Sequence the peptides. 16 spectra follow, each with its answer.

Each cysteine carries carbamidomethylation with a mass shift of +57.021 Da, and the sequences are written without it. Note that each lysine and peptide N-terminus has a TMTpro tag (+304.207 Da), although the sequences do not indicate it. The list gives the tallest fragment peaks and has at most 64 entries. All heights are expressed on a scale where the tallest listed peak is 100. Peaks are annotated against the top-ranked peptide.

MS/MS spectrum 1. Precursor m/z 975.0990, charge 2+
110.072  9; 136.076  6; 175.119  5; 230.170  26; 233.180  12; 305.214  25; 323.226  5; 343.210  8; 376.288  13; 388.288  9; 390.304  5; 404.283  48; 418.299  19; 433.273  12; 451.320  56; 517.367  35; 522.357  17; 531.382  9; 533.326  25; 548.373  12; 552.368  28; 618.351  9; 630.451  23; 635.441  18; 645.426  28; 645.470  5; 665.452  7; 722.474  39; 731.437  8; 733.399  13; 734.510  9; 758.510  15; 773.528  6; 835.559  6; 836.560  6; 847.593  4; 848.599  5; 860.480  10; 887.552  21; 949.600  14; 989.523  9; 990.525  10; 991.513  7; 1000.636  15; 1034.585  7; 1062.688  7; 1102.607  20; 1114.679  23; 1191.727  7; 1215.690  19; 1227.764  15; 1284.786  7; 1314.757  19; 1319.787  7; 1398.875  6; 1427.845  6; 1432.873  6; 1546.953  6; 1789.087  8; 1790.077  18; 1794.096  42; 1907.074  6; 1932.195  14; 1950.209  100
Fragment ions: 305.214 [tag ion]; 433.273 [b1]; 451.320 [y1]; 522.357 [y2]; 618.351 [b3]; 635.441 [y3]; 731.437 [b4]; 734.510 [y4]; 847.593 [y5]; 860.480 [b5]; 989.523 [b6]; 990.525 [b6 iso1]; 1102.607 [b7]; 1215.690 [b8]; 1314.757 [b9]; 1427.845 [b10]
Hits:
1) QGQLEEILVLAK [very high, 99%]
Mods: only the fixed ones

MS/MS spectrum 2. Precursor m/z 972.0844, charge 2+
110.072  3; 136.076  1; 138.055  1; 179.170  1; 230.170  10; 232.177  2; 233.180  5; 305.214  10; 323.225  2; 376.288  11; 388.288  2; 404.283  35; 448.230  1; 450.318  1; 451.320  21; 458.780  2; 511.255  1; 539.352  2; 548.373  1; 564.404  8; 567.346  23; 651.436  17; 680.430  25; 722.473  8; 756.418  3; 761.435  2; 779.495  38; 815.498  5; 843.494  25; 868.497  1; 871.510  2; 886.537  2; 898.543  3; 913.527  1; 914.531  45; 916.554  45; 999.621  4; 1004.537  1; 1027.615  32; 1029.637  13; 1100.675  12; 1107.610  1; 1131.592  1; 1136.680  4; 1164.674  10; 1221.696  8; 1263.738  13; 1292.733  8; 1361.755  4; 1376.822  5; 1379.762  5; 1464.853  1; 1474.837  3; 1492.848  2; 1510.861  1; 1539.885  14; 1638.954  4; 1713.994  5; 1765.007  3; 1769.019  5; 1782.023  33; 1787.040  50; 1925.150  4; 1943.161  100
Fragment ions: 110.072 [Imm-H]; 136.076 [Imm-Y]; 305.214 [tag ion]; 376.288 [a1]; 404.283 [b1]; 451.320 [y1]; 458.780 [y6 2+]; 511.255 [internal YLYA]; 539.352 [a2]; 564.404 [y2]; 567.346 [b2]; 651.436 [y3]; 680.430 [b3]; 722.473 [y4]; 761.435 [y11-H2O 2+]; 779.495 [y5]; 815.498 [a4]; 843.494 [b4]; 886.537 [a5]; 898.543 [y6-H2O]; 914.531 [b5]; 916.554 [y6]; 999.621 [a6]; 1027.615 [b6]; 1029.637 [y7]; 1100.675 [y8]; 1136.680 [a7]; 1164.674 [b7]; 1221.696 [b8]; 1263.738 [y9]; 1292.733 [b9]; 1361.755 [b10-H2O]; 1376.822 [y10]; 1379.762 [b10]; 1464.853 [a11]; 1474.837 [b11-H2O]; 1492.848 [b11]; 1539.885 [y11]; 1943.161 [parent]
Hits:
1) VYLYAIHGASLK [very high, 99%]
Mods: only the fixed ones

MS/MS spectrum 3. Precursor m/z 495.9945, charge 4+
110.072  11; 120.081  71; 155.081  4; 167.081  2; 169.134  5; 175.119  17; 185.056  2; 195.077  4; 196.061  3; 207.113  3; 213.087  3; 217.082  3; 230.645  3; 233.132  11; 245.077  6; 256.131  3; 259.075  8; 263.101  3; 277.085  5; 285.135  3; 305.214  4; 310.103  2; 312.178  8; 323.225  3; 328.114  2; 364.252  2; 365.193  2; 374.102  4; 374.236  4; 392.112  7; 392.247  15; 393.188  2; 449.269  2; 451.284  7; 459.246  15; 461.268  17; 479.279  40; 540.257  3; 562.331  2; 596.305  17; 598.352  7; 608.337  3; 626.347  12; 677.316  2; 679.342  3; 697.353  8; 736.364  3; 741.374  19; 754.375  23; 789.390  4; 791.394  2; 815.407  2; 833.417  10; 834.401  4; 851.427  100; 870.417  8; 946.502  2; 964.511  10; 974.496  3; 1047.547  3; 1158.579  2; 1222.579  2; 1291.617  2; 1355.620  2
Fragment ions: 110.072 [Imm-H]; 120.081 [Imm-F]; 155.081 [internal PG]; 175.119 [y1]; 217.082 [internal DE-CO]; 245.077 [internal DE]; 256.131 [internal PGT]; 259.075 [internal EM[+15.9949]-H2O]; 263.101 [internal FD]; 277.085 [internal EM[+15.9949]]; 285.135 [internal HF]; 305.214 [tag ion]; 312.178 [y2]; 364.252 [a1]; 374.102 [internal DEM[+15.9949]-H2O]; 392.112 [internal DEM[+15.9949]]; 392.247 [b1]; 393.188 [internal PGTH]; 451.284 [a2]; 459.246 [y3]; 461.268 [b2-H2O]; 479.279 [b2]; 540.257 [internal PGTHF]; 596.305 [y4]; 598.352 [a3]; 608.337 [b3-H2O]; 626.347 [b3]; 677.316 [internal PGTHFH]; 679.342 [y5-H2O]; 697.353 [y5]; 736.364 [y6-H2O]; 741.374 [b4]; 754.375 [y6]; 833.417 [y7-H2O]; 834.401 [y7-NH3]; 851.427 [y7]; 870.417 [b5]; 946.502 [y8-H2O]; 964.511 [y8]; 1047.547 [y9-CH4SO]; 1222.579 [y10-H2O]; 1291.617 [y11-CH4SO]; 1355.620 [y11]
Hits:
1) SSFDEM[+15.9949]LPGTHFHR [very high, 99%]
Mods: oxidation on M6

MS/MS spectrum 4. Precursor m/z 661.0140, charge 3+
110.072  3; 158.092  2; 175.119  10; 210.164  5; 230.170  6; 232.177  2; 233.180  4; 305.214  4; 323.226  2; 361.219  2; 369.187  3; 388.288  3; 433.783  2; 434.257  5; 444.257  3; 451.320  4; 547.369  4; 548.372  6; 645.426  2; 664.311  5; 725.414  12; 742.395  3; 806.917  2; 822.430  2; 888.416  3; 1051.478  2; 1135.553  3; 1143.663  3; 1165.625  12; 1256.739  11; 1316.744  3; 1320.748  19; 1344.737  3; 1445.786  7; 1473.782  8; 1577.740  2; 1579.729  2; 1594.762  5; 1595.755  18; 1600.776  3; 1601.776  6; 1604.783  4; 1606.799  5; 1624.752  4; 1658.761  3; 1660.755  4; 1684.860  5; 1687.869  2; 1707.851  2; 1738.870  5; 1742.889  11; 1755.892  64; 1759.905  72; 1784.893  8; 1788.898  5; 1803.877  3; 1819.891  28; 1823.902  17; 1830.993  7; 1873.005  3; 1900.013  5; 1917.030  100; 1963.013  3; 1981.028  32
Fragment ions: 158.092 [y1-NH3]; 175.119 [y1]; 305.214 [tag ion]; 361.219 [y3]; 433.783 [b2 2+]; 434.257 [b1]; 444.257 [y4-CH4SO]; 888.416 [y8-CH4SO]; 1051.478 [y9-CH4SO]; 1143.663 [b4]; 1316.744 [a6]; 1344.737 [b6]; 1445.786 [a7]; 1473.782 [b7]; 1707.851 [b9]; 1788.898 [b10-H2O]; 1981.028 [parent]
Hits:
1) EKYNSNEM[+15.9949]SVR [high, 90%]
Mods: oxidation on M8

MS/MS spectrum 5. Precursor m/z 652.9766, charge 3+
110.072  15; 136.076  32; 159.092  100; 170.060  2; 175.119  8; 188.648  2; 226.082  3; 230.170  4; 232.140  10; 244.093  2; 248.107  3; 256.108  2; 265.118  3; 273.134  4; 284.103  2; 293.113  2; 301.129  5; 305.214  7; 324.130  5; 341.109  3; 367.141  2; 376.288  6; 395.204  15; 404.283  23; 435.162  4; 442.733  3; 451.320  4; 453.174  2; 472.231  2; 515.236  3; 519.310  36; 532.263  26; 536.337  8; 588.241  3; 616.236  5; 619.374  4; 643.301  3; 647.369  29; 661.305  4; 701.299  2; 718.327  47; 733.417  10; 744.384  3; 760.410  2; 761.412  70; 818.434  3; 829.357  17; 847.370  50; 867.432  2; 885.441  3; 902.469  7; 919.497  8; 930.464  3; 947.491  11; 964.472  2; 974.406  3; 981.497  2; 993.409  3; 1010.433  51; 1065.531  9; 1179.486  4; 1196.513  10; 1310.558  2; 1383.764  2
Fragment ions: 110.072 [Imm-H]; 136.076 [Imm-Y]; 159.092 [Imm-W]; 175.119 [y1]; 232.140 [y2]; 244.093 [internal DQ]; 265.118 [internal YE-CO]; 273.134 [internal NW-CO]; 293.113 [internal YE]; 301.129 [internal NW]; 305.214 [tag ion]; 324.130 [internal GEH]; 376.288 [a1]; 395.204 [y3]; 404.283 [b1]; 453.174 [internal EGEH]; 515.236 [y4-NH3]; 519.310 [b2]; 532.263 [y4]; 619.374 [a3]; 643.301 [y5-H2O]; 647.369 [b3]; 661.305 [y5]; 701.299 [y6-NH3]; 718.327 [y6]; 733.417 [a4]; 744.384 [b4-NH3]; 761.412 [b4]; 829.357 [y7-H2O]; 847.370 [y7]; 919.497 [a5]; 930.464 [b5-NH3]; 947.491 [b5]; 993.409 [y8-NH3]; 1010.433 [y8]; 1179.486 [y9-NH3]; 1196.513 [y9]; 1310.558 [y10]
Hits:
1) VDQNWYEGEHYGR [very high, 99%]
Mods: only the fixed ones

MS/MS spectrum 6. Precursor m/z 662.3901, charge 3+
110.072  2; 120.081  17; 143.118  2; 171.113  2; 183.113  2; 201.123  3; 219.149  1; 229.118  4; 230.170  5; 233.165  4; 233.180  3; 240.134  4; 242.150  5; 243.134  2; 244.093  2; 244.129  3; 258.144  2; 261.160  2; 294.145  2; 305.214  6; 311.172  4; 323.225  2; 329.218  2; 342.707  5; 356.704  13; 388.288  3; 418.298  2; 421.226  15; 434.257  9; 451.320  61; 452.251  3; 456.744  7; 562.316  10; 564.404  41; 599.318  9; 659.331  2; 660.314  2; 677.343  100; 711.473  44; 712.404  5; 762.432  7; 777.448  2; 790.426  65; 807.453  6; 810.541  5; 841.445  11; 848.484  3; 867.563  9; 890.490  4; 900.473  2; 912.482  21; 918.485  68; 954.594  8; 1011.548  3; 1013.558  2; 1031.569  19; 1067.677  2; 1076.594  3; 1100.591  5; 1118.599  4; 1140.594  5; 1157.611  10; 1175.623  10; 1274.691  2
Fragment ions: 120.081 [Imm-F]; 183.113 [internal LS-H2O]; 201.123 [internal LS]; 229.118 [internal DL]; 233.165 [internal FL-CO]; 240.134 [internal LSG-H2O]; 242.150 [internal LQ]; 244.093 [internal QD]; 244.129 [internal SGV]; 258.144 [internal LSG]; 261.160 [internal FL]; 305.214 [tag ion]; 434.257 [b1]; 451.320 [y1]; 562.316 [b2]; 564.404 [y2]; 659.331 [b3-H2O]; 660.314 [b3-NH3]; 677.343 [b3]; 711.473 [y3]; 762.432 [a4]; 790.426 [b4]; 810.541 [y4]; 867.563 [y5]; 890.490 [a5]; 900.473 [b5-H2O]; 918.485 [b5]; 954.594 [y6]; 1013.558 [b6-H2O]; 1031.569 [b6]; 1067.677 [y7]; 1100.591 [b7-H2O]; 1118.599 [b7]; 1157.611 [b8-H2O]; 1175.623 [b8]; 1274.691 [b9]
Hits:
1) EQDLQLSGVFLK [very high, 99%]
Mods: only the fixed ones

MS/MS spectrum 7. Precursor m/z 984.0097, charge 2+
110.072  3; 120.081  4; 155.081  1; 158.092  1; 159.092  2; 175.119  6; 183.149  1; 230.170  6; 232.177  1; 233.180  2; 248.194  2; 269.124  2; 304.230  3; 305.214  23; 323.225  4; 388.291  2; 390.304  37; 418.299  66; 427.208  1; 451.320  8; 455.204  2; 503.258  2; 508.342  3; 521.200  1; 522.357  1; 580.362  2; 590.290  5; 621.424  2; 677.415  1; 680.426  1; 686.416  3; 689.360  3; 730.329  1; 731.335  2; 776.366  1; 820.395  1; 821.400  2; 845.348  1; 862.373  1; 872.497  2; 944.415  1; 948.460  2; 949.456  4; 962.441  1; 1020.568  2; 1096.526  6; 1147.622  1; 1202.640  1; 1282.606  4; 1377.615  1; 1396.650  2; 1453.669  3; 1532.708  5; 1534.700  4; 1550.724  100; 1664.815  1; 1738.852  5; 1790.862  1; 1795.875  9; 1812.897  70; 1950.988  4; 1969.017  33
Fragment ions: 120.081 [Imm-F]; 158.092 [y1-NH3]; 159.092 [Imm-W]; 175.119 [y1]; 269.124 [internal PGN]; 305.214 [tag ion]; 390.304 [a1]; 418.299 [b1]; 455.204 [internal PGNW]; 503.258 [y4]; 590.290 [y5]; 686.416 [b4]; 689.360 [y6]; 730.329 [internal PGNWFQ]; 820.395 [y7]; 872.497 [b5]; 948.460 [y8]; 1147.622 [b7]; 1532.708 [y13-NH3]
Hits:
1) IPGNWFQMVSAQER [very high, 99%]
Mods: only the fixed ones

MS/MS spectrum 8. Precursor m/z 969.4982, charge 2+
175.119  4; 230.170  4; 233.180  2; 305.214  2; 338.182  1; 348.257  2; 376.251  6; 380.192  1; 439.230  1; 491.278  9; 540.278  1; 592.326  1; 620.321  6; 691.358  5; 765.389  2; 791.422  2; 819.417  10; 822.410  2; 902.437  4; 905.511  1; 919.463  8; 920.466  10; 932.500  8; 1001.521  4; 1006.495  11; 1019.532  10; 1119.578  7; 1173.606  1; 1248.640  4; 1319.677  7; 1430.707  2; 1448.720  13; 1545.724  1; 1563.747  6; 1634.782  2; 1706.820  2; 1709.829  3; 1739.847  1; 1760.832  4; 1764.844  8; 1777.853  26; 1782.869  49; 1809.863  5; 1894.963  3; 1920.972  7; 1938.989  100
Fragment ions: 175.119 [y1]; 305.214 [tag ion]; 338.182 [y2]; 348.257 [a1]; 376.251 [b1]; 380.192 [internal PGPQ]; 439.230 [y3]; 491.278 [b2]; 540.278 [y4]; 592.326 [a3]; 620.321 [b3]; 691.358 [b4]; 765.389 [y6]; 791.422 [a5]; 819.417 [b5]; 822.410 [y7]; 902.437 [y8-NH3]; 919.463 [y8]; 932.500 [b6]; 1001.521 [b7-H2O]; 1006.495 [y9]; 1019.532 [b7]; 1119.578 [y10]; 1173.606 [b9]; 1545.724 [y14-NH3]
Hits:
1) ADEAQLSPGPQTTYR [very high, 99%]
Mods: only the fixed ones

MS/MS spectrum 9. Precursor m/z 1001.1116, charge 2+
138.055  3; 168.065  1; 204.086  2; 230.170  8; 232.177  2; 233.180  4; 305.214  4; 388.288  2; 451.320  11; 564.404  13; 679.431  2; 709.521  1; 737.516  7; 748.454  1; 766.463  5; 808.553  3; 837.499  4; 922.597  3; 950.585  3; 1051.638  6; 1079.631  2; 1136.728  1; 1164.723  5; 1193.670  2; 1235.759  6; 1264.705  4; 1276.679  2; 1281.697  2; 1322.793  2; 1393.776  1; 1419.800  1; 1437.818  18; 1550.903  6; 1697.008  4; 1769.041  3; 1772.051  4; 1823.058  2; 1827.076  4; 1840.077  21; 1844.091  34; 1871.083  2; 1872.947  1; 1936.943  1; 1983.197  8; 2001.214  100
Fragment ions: 305.214 [tag ion]; 451.320 [y1]; 564.404 [y2]; 679.431 [y3]; 709.521 [a1]; 737.516 [b1]; 748.454 [y4-H2O]; 766.463 [y4]; 808.553 [b2]; 837.499 [y5]; 922.597 [b3]; 950.585 [y6]; 1051.638 [b4]; 1079.631 [y7]; 1136.728 [a5]; 1164.723 [b5]; 1193.670 [y8]; 1235.759 [b6]; 1264.705 [y9]; 1322.793 [b7]; 1419.800 [b8-H2O]; 1437.818 [b8]; 1550.903 [b9]; 2001.214 [parent]
Hits:
1) KANELASDIK [very high, 99%]
Mods: only the fixed ones

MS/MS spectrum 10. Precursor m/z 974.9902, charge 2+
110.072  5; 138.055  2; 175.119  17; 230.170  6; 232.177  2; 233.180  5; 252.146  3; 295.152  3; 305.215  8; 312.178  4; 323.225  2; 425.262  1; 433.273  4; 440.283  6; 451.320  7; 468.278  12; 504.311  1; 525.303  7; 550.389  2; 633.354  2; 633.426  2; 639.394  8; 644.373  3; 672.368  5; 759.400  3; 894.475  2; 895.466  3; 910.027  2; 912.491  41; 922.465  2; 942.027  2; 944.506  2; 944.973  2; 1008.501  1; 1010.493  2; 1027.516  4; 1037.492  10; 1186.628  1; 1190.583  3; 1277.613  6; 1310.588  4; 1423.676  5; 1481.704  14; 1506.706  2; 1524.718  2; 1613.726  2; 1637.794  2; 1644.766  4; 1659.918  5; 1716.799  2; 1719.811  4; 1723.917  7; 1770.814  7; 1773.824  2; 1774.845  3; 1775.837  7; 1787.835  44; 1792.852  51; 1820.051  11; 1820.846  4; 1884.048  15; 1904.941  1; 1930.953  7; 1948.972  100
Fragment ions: 110.072 [Imm-H]; 175.119 [y1]; 295.152 [y2-NH3]; 305.215 [tag ion]; 312.178 [y2]; 425.262 [y3]; 440.283 [a1]; 468.278 [b1]; 525.303 [b2]; 639.394 [y5]; 644.373 [a3]; 672.368 [b3]; 759.400 [b4]; 894.475 [y8-H2O]; 895.466 [y8-NH3]; 912.491 [y8]; 922.465 [b5]; 1010.493 [y9-NH3]; 1027.516 [y9]; 1037.492 [b6]; 1190.583 [y10]; 1277.613 [y11]; 1310.588 [b9]; 1423.676 [b10]; 1481.704 [y13]; 1506.706 [b11-H2O]; 1524.718 [b11]; 1637.794 [b12]; 1948.972 [parent]
Hits:
1) YGFSYDGSELTIHR [very high, 99%]
Mods: only the fixed ones

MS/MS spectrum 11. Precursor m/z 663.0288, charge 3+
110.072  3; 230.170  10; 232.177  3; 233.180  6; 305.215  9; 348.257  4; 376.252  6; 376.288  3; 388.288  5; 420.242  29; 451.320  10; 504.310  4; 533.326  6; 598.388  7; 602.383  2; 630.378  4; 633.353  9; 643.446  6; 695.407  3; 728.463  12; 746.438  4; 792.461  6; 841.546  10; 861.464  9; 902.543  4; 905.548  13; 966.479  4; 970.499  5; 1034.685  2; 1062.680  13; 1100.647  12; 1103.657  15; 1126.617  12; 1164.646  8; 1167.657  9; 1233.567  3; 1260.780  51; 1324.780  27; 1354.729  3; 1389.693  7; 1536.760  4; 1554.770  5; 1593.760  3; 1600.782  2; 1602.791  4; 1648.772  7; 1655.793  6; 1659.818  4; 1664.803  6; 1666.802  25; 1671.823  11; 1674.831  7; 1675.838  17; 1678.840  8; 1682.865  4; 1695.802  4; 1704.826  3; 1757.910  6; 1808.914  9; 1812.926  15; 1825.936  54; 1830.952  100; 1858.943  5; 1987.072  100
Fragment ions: 305.215 [tag ion]; 348.257 [a1]; 376.252 [b1]; 451.320 [y1]; 504.310 [b2]; 598.388 [y2]; 633.353 [b3]; 746.438 [b4]; 861.464 [b5]; 1126.617 [y6]; 1354.729 [y8]; 1389.693 [b9]; 1536.760 [b10]; 1987.072 [parent]
Hits:
1) AQEIDRENEFK [high, 90%]
Mods: only the fixed ones

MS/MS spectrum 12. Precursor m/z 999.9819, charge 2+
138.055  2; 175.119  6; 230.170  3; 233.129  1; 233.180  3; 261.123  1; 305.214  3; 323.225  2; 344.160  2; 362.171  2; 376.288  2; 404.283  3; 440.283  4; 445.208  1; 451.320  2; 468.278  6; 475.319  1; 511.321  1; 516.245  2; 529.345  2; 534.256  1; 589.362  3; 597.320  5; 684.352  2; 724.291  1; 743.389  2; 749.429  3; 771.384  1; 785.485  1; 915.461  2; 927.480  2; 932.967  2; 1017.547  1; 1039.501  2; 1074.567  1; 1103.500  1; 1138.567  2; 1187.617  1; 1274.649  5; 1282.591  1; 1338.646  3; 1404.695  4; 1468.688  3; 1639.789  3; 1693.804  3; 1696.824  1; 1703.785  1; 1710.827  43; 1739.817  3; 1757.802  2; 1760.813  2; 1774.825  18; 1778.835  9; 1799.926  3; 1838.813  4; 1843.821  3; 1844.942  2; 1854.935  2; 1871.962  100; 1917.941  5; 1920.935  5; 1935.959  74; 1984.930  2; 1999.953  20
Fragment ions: 175.119 [y1]; 305.214 [tag ion]; 440.283 [a1]; 468.278 [b1]; 529.345 [y5]; 597.320 [b2]; 684.352 [b3]; 743.389 [a4]; 749.429 [y7]; 771.384 [b4]; 1017.547 [y10-CH4SO]; 1039.501 [b7-CH4SO]; 1103.500 [b7]; 1338.646 [y13-CH4SO]
Hits:
1) YESSM[+15.9949]NAM[+15.9949]GYGALIR [high, 90%]
Mods: oxidation on M5 and oxidation on M8

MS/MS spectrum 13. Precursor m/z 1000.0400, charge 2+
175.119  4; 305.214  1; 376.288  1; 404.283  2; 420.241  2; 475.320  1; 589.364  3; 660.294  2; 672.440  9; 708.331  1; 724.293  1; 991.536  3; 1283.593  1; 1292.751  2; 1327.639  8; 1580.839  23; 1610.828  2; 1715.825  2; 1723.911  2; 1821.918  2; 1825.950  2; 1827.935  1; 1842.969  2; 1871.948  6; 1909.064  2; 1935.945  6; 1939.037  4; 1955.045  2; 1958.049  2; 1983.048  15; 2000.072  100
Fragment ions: 175.119 [y1]; 305.214 [tag ion]; 420.241 [b1]; 672.440 [y6]; 708.331 [b4]; 1327.639 [b10]; 1610.828 [b13]; 1723.911 [b14]
Hits:
1) DACGPPGRPDAIVITR [high, 90%]
Mods: only the fixed ones

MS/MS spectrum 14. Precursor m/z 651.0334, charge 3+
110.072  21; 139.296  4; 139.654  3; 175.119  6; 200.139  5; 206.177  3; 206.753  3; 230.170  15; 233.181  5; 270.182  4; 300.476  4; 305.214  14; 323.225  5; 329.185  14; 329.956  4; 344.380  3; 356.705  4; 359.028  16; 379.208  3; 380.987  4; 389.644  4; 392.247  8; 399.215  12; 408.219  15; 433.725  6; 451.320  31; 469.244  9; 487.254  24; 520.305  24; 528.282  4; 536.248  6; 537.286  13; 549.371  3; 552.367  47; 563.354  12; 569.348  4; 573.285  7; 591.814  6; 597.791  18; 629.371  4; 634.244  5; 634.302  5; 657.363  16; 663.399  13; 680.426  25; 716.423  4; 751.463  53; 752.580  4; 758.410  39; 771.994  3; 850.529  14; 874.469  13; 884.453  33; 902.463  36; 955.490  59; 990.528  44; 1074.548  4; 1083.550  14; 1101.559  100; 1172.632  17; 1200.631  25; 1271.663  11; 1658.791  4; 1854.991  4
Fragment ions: 110.072 [Imm-H]; 305.214 [tag ion]; 329.185 [b3 2+]; 392.247 [b1]; 399.215 [b5-H2O 2+]; 408.219 [b5 2+]; 451.320 [y1]; 487.254 [b7 2+]; 520.305 [b2]; 552.367 [y2]; 591.814 [b9-H2O 2+]; 629.371 [a3]; 657.363 [b3]; 663.399 [y3-NH3]; 680.426 [y3]; 751.463 [y4]; 758.410 [b4]; 850.529 [y5]; 874.469 [a6]; 884.453 [b6-H2O]; 902.463 [b6]; 955.490 [b7-H2O]; 1083.550 [b8-H2O]; 1101.559 [b8]; 1172.632 [a9]; 1200.631 [b9]; 1271.663 [b10]
Hits:
1) SQHTGSAQVAQTK [very high, 99%]
Mods: only the fixed ones

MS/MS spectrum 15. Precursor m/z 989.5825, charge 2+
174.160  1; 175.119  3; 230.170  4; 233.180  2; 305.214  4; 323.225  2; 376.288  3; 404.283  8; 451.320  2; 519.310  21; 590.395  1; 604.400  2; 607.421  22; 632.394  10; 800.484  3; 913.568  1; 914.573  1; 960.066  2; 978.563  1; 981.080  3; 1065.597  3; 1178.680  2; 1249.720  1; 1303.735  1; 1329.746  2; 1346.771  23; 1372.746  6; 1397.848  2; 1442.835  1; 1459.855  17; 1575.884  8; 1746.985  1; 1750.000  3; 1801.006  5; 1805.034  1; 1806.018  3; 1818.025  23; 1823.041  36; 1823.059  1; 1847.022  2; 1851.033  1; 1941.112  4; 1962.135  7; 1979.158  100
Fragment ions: 175.119 [y1]; 305.214 [tag ion]; 376.288 [a1]; 404.283 [b1]; 519.310 [b2]; 590.395 [y2-NH3]; 604.400 [a3]; 607.421 [y2]; 632.394 [b3]; 800.484 [b5]; 913.568 [b6]; 914.573 [b6 iso1]; 978.563 [y5]; 1065.597 [y6]; 1178.680 [y7]; 1249.720 [y8]; 1329.746 [y9-NH3]; 1346.771 [y9]; 1442.835 [y10-NH3]; 1459.855 [y10]
Hits:
1) VDLPALSQQDKR [very high, 99%]
Mods: only the fixed ones

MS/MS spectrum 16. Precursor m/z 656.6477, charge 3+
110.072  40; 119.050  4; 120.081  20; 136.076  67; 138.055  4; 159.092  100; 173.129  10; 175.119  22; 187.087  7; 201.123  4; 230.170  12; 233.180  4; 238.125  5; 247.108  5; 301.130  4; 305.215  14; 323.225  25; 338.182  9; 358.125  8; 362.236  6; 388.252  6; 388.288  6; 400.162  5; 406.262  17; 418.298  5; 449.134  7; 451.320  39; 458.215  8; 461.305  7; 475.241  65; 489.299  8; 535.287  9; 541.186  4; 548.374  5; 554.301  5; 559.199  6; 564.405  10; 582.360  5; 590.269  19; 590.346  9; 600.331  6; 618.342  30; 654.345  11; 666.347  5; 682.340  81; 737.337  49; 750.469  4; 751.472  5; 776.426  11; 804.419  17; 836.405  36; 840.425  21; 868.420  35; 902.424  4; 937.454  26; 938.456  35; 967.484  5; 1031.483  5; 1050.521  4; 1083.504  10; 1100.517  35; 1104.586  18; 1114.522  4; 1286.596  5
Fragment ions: 110.072 [Imm-H]; 120.081 [Imm-F]; 136.076 [Imm-Y]; 159.092 [Imm-W]; 173.129 [internal TV-CO]; 175.119 [y1]; 201.123 [internal TV]; 238.125 [y3 2+]; 301.130 [internal HY]; 305.215 [tag ion]; 338.182 [y2]; 400.162 [internal FDH]; 406.262 [b1]; 458.215 [y3-NH3]; 475.241 [y3]; 489.299 [b2-CH4SO]; 535.287 [b2-H2O]; 590.269 [y4]; 618.342 [b3-CH4SO]; 654.345 [a3]; 682.340 [b3]; 737.337 [y5]; 804.419 [b4-CH4SO]; 836.405 [y6]; 840.425 [a4]; 868.420 [b4]; 937.454 [y7]; 967.484 [b5-CH4SO]; 1031.483 [b5]; 1100.517 [y8]; 1114.522 [b6-H2O]; 1286.596 [y9]
Hits:
1) TM[+15.9949]EWYTVFDHYR [very high, 99%]
Mods: oxidation on M2

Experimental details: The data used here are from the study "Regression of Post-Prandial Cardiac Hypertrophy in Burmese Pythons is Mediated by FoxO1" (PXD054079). The material is from Python bivittatus. Digestion protease: trypsin. Mass spectrometer: Q Exactive HF-X. Fragments with a clear isotope pattern were recalculated as singly charged ions.